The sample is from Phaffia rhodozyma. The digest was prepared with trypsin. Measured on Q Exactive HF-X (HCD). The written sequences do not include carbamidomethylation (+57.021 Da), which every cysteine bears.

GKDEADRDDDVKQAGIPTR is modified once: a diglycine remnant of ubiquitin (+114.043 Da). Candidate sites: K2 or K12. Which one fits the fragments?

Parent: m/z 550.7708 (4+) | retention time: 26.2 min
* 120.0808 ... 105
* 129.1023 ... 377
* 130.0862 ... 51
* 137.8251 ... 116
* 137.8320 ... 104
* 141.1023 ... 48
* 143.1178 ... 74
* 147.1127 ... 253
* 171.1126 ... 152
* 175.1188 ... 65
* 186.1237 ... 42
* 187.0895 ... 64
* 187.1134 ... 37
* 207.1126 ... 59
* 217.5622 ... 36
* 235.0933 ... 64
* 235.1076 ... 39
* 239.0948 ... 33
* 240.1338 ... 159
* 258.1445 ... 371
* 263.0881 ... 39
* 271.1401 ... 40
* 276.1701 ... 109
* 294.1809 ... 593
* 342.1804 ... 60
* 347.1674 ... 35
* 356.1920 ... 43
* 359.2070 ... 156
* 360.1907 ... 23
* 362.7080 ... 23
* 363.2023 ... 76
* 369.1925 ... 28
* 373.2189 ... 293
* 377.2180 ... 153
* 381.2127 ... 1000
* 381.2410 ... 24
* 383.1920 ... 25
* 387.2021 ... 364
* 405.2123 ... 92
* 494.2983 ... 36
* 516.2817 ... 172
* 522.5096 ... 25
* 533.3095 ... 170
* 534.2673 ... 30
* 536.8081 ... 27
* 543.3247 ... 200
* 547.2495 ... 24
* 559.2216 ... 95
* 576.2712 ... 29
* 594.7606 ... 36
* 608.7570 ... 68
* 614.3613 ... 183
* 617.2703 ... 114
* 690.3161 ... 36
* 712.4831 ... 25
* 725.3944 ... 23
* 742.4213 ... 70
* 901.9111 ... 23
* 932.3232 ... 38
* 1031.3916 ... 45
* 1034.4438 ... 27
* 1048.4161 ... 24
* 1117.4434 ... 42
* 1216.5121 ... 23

Evidence: b2 at 186.1237, b10++ at 559.2216 and b11++ at 608.7570. Fits K12. Does not fit K2. The modification is on K12: GKDEADRDDDVK(+114.04)QAGIPTR.

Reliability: 99%
Peak identities:
- 175.1188: y1
- 276.1701: y2
- 373.2189: y3
- 187.1134: y3++
- 543.3247: y5
- 614.3613: y6
- 742.4213: y7
- 186.1237: b2
- 1117.4434: b10
- 559.2216: b10++
- 1216.5121: b11
- 608.7570: b11++
- 356.1920: y3-NH3
- 725.3944: y7-NH3
- 362.7080: y7-H2O++
- 363.2023: y7-NH3++
- 533.3095: y9-H2O++